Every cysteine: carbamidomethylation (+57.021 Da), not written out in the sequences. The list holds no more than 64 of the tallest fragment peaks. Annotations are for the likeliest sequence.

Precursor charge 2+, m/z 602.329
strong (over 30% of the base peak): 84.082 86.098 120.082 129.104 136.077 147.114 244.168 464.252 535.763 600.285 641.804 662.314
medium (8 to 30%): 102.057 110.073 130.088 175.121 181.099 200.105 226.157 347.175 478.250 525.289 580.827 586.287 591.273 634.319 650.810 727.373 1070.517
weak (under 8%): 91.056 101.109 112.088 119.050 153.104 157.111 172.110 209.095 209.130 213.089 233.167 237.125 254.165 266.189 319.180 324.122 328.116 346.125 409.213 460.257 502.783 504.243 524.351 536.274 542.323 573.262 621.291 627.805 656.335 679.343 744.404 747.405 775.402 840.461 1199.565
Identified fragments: none
Top hit: not identified
Neutral mass: 1202.643 Da

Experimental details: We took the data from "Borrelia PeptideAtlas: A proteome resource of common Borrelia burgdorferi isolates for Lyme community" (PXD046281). Species sampled: Borreliella burgdorferi. Experimental condition: strain: B31; time: stationary phase; method: Q Exactive.